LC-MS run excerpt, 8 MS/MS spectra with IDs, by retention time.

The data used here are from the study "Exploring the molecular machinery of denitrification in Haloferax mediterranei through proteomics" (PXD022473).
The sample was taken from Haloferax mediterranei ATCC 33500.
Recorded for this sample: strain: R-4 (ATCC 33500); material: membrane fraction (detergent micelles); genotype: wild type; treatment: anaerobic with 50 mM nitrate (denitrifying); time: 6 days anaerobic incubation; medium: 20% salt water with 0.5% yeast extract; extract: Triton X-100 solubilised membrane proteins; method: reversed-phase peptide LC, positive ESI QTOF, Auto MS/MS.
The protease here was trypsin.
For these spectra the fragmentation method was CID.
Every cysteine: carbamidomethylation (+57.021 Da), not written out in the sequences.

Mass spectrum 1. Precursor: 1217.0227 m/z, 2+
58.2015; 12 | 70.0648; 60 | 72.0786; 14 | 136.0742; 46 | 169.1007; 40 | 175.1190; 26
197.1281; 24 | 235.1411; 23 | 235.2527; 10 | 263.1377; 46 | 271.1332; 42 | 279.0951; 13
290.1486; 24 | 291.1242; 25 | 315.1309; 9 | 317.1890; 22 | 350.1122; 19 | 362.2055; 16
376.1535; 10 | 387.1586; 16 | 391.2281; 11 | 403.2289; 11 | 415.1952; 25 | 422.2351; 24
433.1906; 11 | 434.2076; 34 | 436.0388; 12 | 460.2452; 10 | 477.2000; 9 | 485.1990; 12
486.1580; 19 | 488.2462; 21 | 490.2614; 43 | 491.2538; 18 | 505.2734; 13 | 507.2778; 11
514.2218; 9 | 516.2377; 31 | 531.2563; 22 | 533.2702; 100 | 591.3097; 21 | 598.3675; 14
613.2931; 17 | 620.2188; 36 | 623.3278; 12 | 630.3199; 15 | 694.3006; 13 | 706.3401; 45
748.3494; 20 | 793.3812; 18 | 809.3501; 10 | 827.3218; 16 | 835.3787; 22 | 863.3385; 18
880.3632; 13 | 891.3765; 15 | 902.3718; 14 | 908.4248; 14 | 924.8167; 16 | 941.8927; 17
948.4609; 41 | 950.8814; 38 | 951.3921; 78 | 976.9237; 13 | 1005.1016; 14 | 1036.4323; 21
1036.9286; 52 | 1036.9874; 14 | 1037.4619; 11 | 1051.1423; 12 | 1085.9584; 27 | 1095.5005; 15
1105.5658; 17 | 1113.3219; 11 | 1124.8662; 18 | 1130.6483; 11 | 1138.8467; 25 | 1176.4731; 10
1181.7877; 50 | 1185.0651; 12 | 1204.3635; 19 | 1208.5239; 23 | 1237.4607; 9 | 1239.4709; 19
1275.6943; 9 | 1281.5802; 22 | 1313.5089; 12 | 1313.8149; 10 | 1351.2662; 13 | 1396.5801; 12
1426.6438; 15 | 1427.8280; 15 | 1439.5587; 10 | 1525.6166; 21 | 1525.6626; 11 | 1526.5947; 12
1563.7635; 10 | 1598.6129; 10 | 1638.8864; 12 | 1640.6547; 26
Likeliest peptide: VYVGNPYDEDGEM(+15.99)LEDTSLDR, probability 0.99
Assigned peaks: {"175.1190": "y1", "290.1486": "y2", "403.2289": "y3", "490.2614": "y4", "591.3097": "y5", "706.3401": "y6", "835.3787": "y7", "948.4609": "y8", "1095.5005": "y9", "1281.5802": "y11", "1396.5801": "y12", "1525.6166": "y13", "1640.6547": "y14", "902.3718": "y15²⁺", "950.8814": "y16²⁺", "1036.4323": "y18²⁺", "1085.9584": "y19²⁺", "263.1377": "b2", "362.2055": "b3", "533.2702": "b5", "630.3199": "b6", "793.3812": "b7", "908.4248": "b8", "1037.4619": "b9", "941.8927": "y16-H2O²⁺", "516.2377": "b5-NH3", "613.2931": "b6-NH3", "891.3765": "b8-NH3", "235.1411": "a2", "505.2734": "a5", "1208.5239": "precursor-NH3²⁺", "279.0951": "internal YD", "620.2188": "internal PYDED", "70.0648": "imm. P", "72.0786": "imm. V", "136.0742": "imm. Y"}

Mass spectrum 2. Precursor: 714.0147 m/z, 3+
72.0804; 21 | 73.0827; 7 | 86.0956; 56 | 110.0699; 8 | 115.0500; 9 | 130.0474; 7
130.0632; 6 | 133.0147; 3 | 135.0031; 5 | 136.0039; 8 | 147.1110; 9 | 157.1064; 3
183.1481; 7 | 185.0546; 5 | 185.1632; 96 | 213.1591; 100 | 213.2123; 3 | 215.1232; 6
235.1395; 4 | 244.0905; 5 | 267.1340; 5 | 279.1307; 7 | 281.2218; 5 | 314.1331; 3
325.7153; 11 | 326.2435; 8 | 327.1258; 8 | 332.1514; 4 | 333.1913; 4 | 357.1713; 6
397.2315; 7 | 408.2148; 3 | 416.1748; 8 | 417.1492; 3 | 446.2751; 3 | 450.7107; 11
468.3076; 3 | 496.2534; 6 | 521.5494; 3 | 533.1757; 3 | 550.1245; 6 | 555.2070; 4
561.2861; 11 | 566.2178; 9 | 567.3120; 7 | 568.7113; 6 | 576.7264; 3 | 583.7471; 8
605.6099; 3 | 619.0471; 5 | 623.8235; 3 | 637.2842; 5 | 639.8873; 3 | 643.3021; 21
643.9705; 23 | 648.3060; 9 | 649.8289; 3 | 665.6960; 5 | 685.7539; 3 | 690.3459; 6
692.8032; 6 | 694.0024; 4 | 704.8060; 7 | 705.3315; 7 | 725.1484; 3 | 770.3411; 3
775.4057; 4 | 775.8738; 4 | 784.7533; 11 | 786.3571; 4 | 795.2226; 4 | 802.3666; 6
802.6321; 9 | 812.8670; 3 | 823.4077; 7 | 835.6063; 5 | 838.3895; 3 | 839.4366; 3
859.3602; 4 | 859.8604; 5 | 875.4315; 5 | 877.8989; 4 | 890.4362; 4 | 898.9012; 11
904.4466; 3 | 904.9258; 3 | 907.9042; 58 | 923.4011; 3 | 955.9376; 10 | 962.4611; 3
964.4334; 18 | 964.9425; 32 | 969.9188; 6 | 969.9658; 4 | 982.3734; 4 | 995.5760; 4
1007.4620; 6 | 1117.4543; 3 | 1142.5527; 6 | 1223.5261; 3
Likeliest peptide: VILPDNAGHSMDTVEDITGR, probability 0.90
Assigned peaks: {"333.1913": "y3", "446.2751": "y4", "690.3459": "y6", "859.3602": "y16²⁺", "907.9042": "y17²⁺", "605.6099": "y17³⁺", "964.4334": "y18²⁺", "643.3021": "y18³⁺", "213.1591": "b2", "326.2435": "b3", "904.4466": "b17²⁺", "215.1232": "y4-NH3²⁺", "898.9012": "y17-H2O²⁺", "955.9376": "y18-NH3²⁺", "185.1632": "a2", "72.0804": "imm. V", "86.0956": "imm. L/I", "110.0699": "imm. H", "859.8604": "y16²⁺ 13C", "964.9425": "y18²⁺ 13C"}

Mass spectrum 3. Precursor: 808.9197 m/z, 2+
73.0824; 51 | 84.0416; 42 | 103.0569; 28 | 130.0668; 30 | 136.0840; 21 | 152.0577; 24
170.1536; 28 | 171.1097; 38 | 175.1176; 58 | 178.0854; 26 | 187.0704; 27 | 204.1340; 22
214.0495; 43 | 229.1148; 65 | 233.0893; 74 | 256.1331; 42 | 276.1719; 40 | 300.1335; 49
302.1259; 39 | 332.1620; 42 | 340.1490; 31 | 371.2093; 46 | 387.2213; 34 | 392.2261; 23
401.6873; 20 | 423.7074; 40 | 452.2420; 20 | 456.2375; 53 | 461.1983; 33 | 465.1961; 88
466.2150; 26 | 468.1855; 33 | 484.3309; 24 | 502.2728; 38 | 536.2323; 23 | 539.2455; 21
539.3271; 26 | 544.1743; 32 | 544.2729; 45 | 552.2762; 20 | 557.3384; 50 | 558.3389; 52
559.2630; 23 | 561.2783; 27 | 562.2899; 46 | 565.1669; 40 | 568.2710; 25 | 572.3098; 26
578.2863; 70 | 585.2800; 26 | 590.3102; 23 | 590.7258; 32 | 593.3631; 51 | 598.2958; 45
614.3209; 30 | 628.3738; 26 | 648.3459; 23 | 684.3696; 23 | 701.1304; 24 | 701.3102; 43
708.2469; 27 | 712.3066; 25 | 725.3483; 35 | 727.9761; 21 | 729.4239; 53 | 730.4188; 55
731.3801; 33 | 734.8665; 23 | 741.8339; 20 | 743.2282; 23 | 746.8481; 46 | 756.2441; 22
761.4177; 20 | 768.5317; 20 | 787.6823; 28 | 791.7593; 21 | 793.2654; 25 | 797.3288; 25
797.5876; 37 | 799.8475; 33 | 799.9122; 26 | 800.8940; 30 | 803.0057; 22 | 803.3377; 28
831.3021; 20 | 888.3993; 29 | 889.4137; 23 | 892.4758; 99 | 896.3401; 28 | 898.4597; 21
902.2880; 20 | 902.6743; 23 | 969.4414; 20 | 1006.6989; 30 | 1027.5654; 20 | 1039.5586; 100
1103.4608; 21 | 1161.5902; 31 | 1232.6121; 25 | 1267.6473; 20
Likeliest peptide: YSVDIFYTAPTAIR, probability 0.99
Assigned peaks: {"175.1176": "y1", "557.3384": "y5", "628.3738": "y6", "729.4239": "y7", "892.4758": "y8", "1039.5586": "y9", "1267.6473": "y11", "465.1961": "b4", "578.2863": "b5", "725.3483": "b6", "888.3993": "b7", "539.3271": "y5-H2O", "233.0893": "b2-H2O", "332.1620": "b3-H2O", "799.9122": "precursor-H2O²⁺", "539.2455": "internal DIFY"}

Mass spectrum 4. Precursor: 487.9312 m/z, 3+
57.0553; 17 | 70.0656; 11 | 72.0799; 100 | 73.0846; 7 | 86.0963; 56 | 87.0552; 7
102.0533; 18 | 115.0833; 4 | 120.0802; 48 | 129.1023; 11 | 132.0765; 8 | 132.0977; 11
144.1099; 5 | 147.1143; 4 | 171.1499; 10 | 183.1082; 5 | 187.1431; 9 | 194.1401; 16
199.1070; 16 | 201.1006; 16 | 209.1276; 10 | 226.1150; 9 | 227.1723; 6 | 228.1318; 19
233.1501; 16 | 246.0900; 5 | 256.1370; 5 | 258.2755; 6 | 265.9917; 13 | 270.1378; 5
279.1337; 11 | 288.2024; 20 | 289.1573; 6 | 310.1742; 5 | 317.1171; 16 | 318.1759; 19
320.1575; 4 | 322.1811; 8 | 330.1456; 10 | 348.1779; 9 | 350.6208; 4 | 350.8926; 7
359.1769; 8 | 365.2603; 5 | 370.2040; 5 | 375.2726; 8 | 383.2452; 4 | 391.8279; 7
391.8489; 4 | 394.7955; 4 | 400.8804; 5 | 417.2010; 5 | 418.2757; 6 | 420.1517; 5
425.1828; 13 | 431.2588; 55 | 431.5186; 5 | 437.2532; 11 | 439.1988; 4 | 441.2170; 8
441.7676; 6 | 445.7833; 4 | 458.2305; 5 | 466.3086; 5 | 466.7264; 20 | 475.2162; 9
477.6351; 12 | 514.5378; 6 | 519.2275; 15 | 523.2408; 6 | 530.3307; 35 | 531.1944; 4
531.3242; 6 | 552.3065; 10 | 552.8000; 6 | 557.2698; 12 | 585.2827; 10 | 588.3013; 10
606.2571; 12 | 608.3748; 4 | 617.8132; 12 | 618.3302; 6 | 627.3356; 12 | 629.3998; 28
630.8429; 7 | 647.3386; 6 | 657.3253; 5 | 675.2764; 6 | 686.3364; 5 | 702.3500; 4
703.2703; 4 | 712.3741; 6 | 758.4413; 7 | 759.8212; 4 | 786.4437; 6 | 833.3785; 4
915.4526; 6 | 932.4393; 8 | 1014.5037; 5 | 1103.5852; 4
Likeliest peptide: INMPTFEVVLGNK, probability 0.99
Assigned peaks: {"147.1143": "y1", "318.1759": "y3", "431.2588": "y4", "530.3307": "y5", "629.3998": "y6", "758.4413": "y7", "552.3065": "y10²⁺", "228.1318": "b2", "359.1769": "b3", "557.2698": "b5", "833.3785": "b7", "932.4393": "b8", "129.1023": "y1-H2O", "439.1988": "b4-NH3", "686.3364": "b6-H2O", "1014.5037": "b9-NH3", "199.1070": "internal PT", "246.0900": "internal NM", "330.1456": "internal MPT", "475.2162": "internal PTFE", "70.0656": "imm. P", "72.0799": "imm. V", "86.0963": "imm. L/I", "87.0552": "imm. N", "102.0533": "imm. E", "120.0802": "imm. F", "73.0846": "imm. V 13C"}

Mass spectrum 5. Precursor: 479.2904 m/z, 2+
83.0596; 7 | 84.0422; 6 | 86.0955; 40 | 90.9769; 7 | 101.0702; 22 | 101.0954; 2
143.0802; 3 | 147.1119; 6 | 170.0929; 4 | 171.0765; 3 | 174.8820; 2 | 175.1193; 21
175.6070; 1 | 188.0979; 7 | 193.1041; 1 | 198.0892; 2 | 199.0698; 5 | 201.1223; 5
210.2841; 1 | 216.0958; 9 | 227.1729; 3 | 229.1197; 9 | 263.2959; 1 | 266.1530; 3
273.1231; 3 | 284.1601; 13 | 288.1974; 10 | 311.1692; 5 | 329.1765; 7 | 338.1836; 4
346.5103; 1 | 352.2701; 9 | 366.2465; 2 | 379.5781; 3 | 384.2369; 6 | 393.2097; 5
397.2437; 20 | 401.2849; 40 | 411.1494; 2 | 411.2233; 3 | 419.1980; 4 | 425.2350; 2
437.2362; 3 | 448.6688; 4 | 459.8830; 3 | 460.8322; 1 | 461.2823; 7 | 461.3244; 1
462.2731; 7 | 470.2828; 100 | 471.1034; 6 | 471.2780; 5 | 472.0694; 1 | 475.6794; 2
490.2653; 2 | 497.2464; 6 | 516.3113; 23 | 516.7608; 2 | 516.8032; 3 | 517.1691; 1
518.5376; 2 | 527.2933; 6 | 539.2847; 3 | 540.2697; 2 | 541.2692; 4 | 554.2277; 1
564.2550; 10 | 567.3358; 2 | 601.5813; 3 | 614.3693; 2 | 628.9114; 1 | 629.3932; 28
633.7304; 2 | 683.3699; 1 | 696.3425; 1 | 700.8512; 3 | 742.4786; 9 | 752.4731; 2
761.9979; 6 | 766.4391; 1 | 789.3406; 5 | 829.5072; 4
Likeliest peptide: QSLLDLLR, probability 0.99
Assigned peaks: {"175.1193": "y1", "288.1974": "y2", "401.2849": "y3", "516.3113": "y4", "629.3932": "y5", "742.4786": "y6", "829.5072": "y7", "216.0958": "b2", "329.1765": "b3", "198.0892": "b2-H2O", "199.0698": "b2-NH3", "311.1692": "b3-H2O", "425.2350": "b4-NH3", "539.2847": "b5-H2O", "540.2697": "b5-NH3", "766.4391": "b7-NH3", "101.0702": "a1", "188.0979": "a2", "470.2828": "precursor-H2O²⁺", "201.1223": "internal SL", "227.1729": "internal LL", "86.0955": "imm. L/I"}

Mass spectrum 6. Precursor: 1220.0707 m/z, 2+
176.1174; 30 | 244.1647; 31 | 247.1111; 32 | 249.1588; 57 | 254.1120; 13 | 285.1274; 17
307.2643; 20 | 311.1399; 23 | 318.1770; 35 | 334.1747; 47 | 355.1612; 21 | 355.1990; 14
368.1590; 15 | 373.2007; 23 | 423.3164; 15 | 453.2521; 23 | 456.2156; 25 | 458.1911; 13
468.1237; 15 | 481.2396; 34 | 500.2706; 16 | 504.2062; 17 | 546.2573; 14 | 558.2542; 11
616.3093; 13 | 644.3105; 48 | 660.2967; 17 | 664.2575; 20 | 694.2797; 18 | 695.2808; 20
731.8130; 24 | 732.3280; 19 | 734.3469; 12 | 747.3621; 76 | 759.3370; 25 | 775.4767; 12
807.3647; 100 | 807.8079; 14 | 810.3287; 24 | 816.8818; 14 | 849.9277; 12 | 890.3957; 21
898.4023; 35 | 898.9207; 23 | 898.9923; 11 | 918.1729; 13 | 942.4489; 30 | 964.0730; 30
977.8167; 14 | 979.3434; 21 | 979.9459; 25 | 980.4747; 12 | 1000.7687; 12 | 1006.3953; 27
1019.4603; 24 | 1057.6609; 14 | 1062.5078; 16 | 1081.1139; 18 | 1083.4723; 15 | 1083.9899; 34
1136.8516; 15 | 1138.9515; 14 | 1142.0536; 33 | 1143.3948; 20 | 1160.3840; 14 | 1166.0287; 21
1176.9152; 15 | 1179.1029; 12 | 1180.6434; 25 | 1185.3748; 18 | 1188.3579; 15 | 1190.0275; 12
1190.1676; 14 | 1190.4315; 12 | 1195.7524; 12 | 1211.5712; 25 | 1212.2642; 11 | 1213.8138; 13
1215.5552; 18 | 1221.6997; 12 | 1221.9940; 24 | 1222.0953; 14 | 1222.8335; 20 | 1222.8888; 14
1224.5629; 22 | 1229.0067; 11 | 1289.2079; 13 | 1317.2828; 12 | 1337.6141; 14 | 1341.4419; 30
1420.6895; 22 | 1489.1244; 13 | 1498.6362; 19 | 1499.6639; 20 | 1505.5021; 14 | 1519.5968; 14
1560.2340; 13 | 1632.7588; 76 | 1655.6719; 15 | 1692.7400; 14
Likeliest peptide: YIGFYYPDPVYWQPNYEPK, probability 0.90
Assigned peaks: {"244.1647": "y2", "373.2007": "y3", "747.3621": "y6", "1224.5629": "y9", "1420.6895": "y11", "1632.7588": "y13", "816.8818": "y13²⁺", "898.4023": "y14²⁺", "979.9459": "y15²⁺", "334.1747": "b3", "481.2396": "b4", "644.3105": "b5", "807.3647": "b6", "1019.4603": "b8", "1215.5552": "b10", "1692.7400": "b13", "355.1990": "y3-H2O", "759.3370": "y12-H2O²⁺", "249.1588": "a2", "616.3093": "a5", "1211.5712": "precursor-NH3²⁺", "318.1770": "internal IGF", "368.1590": "internal GFY", "504.2062": "internal PNYE"}

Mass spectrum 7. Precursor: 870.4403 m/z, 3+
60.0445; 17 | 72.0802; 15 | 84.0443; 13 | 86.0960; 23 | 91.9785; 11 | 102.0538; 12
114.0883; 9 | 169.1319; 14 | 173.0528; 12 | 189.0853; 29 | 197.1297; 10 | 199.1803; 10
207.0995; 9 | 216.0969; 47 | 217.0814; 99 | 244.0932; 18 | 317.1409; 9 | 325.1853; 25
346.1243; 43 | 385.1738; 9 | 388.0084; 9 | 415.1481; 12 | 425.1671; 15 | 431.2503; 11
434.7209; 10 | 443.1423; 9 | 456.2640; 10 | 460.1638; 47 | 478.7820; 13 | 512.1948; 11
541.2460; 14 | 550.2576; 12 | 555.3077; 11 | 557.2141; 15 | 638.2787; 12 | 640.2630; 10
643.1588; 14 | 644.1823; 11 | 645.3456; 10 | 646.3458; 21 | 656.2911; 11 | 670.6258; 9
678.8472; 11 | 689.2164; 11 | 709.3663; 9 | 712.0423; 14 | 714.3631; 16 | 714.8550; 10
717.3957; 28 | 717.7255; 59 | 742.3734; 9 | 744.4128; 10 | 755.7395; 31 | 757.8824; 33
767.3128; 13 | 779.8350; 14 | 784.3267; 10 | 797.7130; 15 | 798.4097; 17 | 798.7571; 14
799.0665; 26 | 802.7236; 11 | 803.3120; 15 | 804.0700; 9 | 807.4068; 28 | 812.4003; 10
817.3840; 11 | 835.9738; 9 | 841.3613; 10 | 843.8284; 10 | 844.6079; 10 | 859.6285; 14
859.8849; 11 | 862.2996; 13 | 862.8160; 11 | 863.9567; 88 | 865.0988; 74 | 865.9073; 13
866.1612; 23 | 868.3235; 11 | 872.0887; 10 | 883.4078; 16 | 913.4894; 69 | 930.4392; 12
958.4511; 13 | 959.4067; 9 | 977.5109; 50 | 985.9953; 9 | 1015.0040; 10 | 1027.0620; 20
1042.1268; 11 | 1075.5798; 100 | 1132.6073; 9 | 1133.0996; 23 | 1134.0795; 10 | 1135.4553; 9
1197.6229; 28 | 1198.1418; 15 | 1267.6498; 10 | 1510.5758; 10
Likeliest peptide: SEENPVQVLVSAVENAGPREETVR, probability 0.90
Assigned peaks: {"678.8472": "y12²⁺", "714.3631": "y13²⁺", "757.8824": "y14²⁺", "807.4068": "y15²⁺", "863.9567": "y16²⁺", "913.4894": "y17²⁺", "977.5109": "y18²⁺", "1027.0620": "y19²⁺", "1075.5798": "y20²⁺", "1132.6073": "y21²⁺", "217.0814": "b2", "346.1243": "b3", "460.1638": "b4", "557.2141": "b5", "656.2911": "b6", "883.4078": "b8", "798.4097": "y15-H2O²⁺", "443.1423": "b4-NH3", "638.2787": "b6-H2O", "767.3128": "b7-NH3", "60.0445": "a1", "189.0853": "a2", "169.1319": "internal PV-CO", "197.1297": "internal PV", "216.0969": "internal EN-CO", "244.0932": "internal EN", "325.1853": "internal PVQ", "72.0802": "imm. V", "84.0443": "imm. E-H2O", "86.0960": "imm. L/I", "102.0538": "imm. E", "1133.0996": "y21²⁺ 13C"}

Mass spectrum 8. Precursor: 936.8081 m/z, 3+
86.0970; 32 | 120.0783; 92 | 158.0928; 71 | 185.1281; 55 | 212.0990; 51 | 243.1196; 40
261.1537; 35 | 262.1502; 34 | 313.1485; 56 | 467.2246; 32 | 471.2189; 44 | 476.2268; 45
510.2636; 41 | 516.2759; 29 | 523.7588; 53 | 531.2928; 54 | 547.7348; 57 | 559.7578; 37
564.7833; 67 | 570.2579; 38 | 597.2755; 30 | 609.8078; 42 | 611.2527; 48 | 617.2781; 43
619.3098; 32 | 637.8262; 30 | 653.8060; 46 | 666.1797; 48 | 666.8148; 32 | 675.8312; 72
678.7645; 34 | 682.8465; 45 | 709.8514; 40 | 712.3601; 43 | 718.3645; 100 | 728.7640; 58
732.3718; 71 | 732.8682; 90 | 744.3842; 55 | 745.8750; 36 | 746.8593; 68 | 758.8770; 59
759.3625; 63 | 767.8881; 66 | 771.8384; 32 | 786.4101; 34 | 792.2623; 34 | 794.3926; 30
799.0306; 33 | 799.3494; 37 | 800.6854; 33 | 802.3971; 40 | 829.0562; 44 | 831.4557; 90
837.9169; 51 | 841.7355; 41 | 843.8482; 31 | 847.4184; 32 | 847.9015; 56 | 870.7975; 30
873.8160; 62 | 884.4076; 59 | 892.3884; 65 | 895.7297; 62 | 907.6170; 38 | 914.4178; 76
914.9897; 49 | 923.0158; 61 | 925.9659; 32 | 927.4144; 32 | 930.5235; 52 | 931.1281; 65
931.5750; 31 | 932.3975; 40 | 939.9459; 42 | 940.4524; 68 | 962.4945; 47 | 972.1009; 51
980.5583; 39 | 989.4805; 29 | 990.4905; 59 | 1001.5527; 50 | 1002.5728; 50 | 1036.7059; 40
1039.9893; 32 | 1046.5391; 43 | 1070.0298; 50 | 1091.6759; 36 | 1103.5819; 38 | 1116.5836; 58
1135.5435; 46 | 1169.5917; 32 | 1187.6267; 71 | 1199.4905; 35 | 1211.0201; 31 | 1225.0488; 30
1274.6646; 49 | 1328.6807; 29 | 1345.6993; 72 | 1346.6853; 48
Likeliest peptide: ICDVHQTPLATNLASADAVLDELVSR, probability 0.90
Assigned peaks: {"262.1502": "y2", "718.3645": "y6", "831.4557": "y7", "930.5235": "y8", "1001.5527": "y9", "1116.5836": "y10", "1187.6267": "y11", "1274.6646": "y12", "637.8262": "y12²⁺", "1345.6993": "y13", "476.2268": "b8²⁺", "1135.5435": "b10", "675.8312": "b12²⁺", "732.3718": "b13²⁺", "767.8881": "b14²⁺", "939.9459": "b18²⁺", "989.4805": "b19²⁺", "158.0928": "y1-NH3", "1328.6807": "y13-NH3", "467.2246": "b8-H2O²⁺", "523.7588": "b9-H2O²⁺", "559.7578": "b10-NH3²⁺", "609.8078": "b11-H2O²⁺", "666.8148": "b12-H2O²⁺", "758.8770": "b14-H2O²⁺", "759.3625": "b14-NH3²⁺", "802.3971": "b15-H2O²⁺", "837.9169": "b16-H2O²⁺", "931.1281": "precursor-NH3³⁺", "86.0970": "imm. L/I", "732.8682": "b13²⁺ 13C", "940.4524": "b18²⁺ 13C"}